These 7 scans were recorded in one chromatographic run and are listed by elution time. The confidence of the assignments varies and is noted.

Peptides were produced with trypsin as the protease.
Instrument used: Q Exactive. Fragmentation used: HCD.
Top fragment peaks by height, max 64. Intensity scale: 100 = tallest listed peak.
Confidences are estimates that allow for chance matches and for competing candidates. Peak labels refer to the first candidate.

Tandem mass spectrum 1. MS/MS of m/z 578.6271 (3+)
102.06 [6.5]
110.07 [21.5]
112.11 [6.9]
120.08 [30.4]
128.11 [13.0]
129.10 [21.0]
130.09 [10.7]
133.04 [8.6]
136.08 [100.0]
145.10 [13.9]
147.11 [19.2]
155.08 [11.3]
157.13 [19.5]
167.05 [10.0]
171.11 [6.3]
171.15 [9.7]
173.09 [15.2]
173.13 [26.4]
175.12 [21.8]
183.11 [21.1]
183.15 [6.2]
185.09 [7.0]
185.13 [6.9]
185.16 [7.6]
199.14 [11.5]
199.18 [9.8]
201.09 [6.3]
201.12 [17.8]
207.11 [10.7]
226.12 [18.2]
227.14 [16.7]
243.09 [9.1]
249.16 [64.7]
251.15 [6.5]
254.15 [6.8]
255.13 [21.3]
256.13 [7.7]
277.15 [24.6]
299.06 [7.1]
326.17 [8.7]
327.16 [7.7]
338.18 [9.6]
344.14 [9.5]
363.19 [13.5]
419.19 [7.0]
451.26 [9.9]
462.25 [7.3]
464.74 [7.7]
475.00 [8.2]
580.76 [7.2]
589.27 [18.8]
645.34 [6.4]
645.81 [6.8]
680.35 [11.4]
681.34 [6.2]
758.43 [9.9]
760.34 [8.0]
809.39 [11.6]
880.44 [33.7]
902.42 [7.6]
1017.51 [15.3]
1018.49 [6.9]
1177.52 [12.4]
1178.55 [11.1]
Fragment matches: 175.12 = y1, 338.18 = y2, 451.26 = y3, 645.34 = y4, 758.43 = y5, 1017.51 = y8, 589.27 = y9++, 645.81 = y10++, 681.34 = y11++, 201.12 = b2, 580.76 = y9-NH3++, 183.11 = b2-H2O, 254.15 = b3-H2O, 173.13 = a2, 110.07 = imm. H, 133.04 = imm. C(cam), 136.08 = imm. Y
Peptide: VTATAIC(+57.02)GSDLH(+57.02)LYR - 90%
Chemical formula: C74H120N22O24S; Cleavages seen: 10 of 14

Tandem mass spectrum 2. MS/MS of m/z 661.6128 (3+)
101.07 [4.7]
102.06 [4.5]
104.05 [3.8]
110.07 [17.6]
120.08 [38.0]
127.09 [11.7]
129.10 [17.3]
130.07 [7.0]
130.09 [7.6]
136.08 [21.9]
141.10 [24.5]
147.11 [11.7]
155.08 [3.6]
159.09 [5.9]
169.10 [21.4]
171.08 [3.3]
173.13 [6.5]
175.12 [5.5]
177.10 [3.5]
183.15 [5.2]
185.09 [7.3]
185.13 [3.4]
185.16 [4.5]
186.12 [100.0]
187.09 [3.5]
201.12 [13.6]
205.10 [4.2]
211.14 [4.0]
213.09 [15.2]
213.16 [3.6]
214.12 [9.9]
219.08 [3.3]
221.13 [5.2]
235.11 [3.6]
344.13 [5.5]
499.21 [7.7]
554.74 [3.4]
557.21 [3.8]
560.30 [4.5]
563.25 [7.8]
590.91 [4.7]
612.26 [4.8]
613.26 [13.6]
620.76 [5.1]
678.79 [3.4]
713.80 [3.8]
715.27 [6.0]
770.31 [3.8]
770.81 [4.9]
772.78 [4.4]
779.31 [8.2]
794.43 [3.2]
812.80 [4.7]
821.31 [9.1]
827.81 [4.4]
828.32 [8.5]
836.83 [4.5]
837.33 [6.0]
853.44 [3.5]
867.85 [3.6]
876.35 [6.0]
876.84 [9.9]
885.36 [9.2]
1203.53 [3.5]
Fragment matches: 147.11 = y1, 620.76 = y10++, 713.80 = y12++, 779.31 = y13++, 836.83 = y14++, 885.36 = y15++, 214.12 = b2, 129.10 = y1-H2O, 130.09 = y1-NH3, 201.12 = y2-NH3, 612.26 = y10-NH3++, 770.31 = y13-H2O++, 770.81 = y13-NH3++, 827.81 = y14-H2O++, 828.32 = y14-NH3++, 876.35 = y15-H2O++, 876.84 = y15-NH3++, 186.12 = a2, 177.10 = int FG-CO, 185.09 = int PD-CO, 205.10 = int FG, 213.09 = int PD, 344.13 = int PDM, 101.07 = imm. Q, 104.05 = imm. M, 120.08 = imm. F, 136.08 = imm. Y, 837.33 = y14++ iso1
Peptide: NVPDMADDYQFLNFGAK and a calcium ion in place of two protons (+37.947 Da), position not fixed by the fragments - 40%

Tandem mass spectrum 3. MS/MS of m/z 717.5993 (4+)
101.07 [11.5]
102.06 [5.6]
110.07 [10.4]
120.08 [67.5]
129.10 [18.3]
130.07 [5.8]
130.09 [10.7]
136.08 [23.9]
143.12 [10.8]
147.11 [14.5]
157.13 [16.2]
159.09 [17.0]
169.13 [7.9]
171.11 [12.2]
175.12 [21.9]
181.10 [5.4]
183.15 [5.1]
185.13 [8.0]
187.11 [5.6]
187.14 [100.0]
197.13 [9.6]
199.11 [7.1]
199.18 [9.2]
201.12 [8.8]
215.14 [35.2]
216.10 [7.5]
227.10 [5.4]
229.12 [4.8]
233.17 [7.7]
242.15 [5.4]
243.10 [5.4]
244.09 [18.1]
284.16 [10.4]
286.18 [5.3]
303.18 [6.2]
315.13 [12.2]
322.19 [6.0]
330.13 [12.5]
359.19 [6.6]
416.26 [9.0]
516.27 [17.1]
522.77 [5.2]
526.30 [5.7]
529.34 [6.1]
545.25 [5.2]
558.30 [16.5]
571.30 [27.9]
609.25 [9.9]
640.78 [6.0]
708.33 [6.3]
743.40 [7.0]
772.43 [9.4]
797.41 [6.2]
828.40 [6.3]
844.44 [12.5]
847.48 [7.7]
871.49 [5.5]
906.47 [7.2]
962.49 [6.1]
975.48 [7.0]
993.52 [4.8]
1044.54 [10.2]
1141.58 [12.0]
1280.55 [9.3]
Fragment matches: none made
Peptide: no reliable match

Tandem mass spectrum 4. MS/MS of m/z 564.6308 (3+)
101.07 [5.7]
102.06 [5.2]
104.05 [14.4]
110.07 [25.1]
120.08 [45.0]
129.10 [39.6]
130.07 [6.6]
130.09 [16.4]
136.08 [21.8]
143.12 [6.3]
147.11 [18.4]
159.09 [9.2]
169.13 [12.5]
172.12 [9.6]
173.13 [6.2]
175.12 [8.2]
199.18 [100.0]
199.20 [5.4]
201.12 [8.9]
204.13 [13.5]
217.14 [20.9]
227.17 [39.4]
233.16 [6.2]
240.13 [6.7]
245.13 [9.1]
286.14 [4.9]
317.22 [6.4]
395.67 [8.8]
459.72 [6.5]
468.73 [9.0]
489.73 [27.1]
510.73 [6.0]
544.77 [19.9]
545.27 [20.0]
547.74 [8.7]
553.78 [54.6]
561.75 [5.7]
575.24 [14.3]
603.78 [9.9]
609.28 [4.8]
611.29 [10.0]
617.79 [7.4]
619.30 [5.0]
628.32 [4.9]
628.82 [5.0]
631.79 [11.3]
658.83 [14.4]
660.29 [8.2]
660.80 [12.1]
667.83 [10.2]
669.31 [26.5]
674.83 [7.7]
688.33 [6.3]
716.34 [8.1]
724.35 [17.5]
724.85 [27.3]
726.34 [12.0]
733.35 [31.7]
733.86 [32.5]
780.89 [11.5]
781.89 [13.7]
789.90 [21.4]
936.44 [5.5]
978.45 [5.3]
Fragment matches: 147.11 = y1, 204.13 = y2, 317.22 = y3, 936.44 = y8, 468.73 = y8++, 553.78 = y10++, 611.29 = y11++, 667.83 = y12++, 733.35 = y13++, 789.90 = y14++, 227.17 = b2, 129.10 = y1-H2O, 130.09 = y1-NH3, 459.72 = y8-H2O++, 544.77 = y10-H2O++, 545.27 = y10-NH3++, 658.83 = y12-H2O++, 724.35 = y13-H2O++, 724.85 = y13-NH3++, 780.89 = y14-H2O++, 199.18 = a2, 217.14 = int LM-CO, 245.13 = int LM, 286.14 = int LDG, 101.07 = imm. Q, 104.05 = imm. M, 733.86 = y13++ iso1
Peptide: ILMLDGLPNLQELGK + a potassium ion in place of a proton (+37.956 Da) (site open) - 90%

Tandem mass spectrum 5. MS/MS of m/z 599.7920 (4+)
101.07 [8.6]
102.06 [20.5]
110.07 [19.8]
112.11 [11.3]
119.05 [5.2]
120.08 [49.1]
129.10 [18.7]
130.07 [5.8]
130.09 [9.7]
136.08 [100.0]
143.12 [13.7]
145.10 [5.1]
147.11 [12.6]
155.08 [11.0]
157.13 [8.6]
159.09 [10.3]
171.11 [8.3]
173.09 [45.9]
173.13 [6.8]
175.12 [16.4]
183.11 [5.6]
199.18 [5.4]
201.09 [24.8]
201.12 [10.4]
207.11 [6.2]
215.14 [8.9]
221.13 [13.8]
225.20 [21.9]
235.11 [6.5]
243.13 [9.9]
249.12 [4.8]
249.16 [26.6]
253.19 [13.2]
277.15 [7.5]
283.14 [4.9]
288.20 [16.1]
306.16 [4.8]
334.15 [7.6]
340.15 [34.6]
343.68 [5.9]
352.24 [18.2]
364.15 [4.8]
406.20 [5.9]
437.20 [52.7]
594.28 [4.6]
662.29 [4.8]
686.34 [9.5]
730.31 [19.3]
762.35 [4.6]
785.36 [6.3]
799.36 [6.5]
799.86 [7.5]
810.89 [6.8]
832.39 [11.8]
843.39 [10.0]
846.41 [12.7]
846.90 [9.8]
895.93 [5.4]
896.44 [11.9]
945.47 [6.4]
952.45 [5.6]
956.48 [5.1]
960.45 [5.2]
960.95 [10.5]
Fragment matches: 147.11 = y1, 686.34 = y6, 343.68 = y6++, 810.89 = y14++, 846.41 = y15++, 895.93 = y16++, 960.45 = y17++, 201.09 = b2, 364.15 = b3, 799.36 = b14++, 129.10 = y1-H2O, 130.09 = y1-NH3, 846.90 = b15-H2O++, 952.45 = b17-H2O++, 173.09 = a2, 283.14 = int PNA, 406.20 = int EYL, 101.07 = imm. Q, 102.06 = imm. E, 110.07 = imm. H, 136.08 = imm. Y, 799.86 = b14++ iso1, 960.95 = y17++ iso1
Peptide: AEYLEVAYALIHGELPNAEQK plus a calcium ion in place of two protons (+37.947 Da), site not determined - 40%

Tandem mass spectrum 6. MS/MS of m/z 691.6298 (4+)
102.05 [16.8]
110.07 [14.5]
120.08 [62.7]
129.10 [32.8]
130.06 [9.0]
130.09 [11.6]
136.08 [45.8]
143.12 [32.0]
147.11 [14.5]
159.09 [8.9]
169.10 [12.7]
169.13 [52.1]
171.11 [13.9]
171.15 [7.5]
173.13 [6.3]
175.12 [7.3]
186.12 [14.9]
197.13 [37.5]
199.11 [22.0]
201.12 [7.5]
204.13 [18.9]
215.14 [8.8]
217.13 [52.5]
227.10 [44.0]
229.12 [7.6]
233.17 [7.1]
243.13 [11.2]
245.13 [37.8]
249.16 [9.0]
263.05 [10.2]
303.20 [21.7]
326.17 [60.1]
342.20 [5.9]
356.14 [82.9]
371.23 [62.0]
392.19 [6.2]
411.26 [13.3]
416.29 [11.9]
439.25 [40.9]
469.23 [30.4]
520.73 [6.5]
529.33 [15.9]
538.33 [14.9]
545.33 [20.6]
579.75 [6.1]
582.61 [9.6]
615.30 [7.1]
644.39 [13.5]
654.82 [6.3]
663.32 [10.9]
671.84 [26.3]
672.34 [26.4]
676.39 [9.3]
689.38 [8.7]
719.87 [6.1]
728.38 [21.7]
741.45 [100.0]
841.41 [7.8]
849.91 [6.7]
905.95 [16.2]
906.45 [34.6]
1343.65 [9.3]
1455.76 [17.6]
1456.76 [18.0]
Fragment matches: 147.11 = y1, 204.13 = y2, 303.20 = y3, 416.29 = y4, 545.33 = y5, 644.39 = y6, 741.45 = y7, 371.23 = y7++, 245.13 = b2, 392.19 = b3, 615.30 = b10++, 671.84 = b11++, 1455.76 = b12, 728.38 = b12++, 905.95 = b15++, 129.10 = y1-H2O, 130.09 = y1-NH3, 186.12 = y2-H2O, 663.32 = b11-NH3++, 719.87 = b12-NH3++, 217.13 = a2, 326.17 = int PVE, 342.20 = int ELV, 356.14 = int PEE, 439.25 = int ELVP, 469.23 = int IPEE, 538.33 = int PVEIV, 102.05 = imm. E, 110.07 = imm. H, 120.08 = imm. F, 672.34 = b11++ iso1, 906.45 = b15++ iso1, 1456.76 = b12 iso1
Peptide: FPFDHLDATK(+57.02)LIPEELVPVEIVGK - 55%; else FPFDH(+57.02)LDATKLIPEELVPVEIVGK - 10%
Localization is not certain.

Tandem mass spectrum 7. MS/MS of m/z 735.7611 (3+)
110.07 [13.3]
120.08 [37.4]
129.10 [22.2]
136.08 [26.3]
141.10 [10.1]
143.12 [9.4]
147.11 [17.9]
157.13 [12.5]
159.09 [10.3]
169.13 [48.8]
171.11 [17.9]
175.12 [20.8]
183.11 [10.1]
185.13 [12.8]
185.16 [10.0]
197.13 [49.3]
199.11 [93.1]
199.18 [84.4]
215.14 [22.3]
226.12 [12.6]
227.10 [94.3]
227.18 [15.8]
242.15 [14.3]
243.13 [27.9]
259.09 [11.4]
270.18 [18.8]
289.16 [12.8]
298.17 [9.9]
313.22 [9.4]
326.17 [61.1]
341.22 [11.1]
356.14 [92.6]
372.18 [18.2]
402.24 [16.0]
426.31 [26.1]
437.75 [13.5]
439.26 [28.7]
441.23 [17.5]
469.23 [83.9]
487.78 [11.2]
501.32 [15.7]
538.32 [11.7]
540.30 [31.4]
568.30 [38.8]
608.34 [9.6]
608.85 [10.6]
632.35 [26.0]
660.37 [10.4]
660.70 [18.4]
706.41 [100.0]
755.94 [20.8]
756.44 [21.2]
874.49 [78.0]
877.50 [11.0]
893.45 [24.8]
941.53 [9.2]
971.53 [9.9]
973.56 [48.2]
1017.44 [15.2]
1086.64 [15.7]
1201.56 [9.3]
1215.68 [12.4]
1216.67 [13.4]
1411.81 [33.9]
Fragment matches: 175.12 = y1, 289.16 = y2, 402.24 = y3, 501.32 = y4, 632.35 = y5, 874.49 = y7, 437.75 = y7++, 973.56 = y8, 1086.64 = y9, 1215.68 = y10, 608.34 = y10++, 1411.81 = y12, 706.41 = y12++, 755.94 = y13++, 941.53 = y16++, 660.37 = y17+++, 227.18 = b2, 199.18 = a2, 270.18 = int IVG, 326.17 = int PVE, 356.14 = int PEE, 372.18 = int EEL, 439.26 = int ELVP, 469.23 = int IPEE, 538.32 = int PVEIV, 568.30 = int PEELV, 608.85 = y10++ iso1, 660.70 = y17+++ iso1, 756.44 = y13++ iso1, 1216.67 = y10 iso1
Peptide: LIPEELVPVEIVGK(+57.02)MVLNR - 75%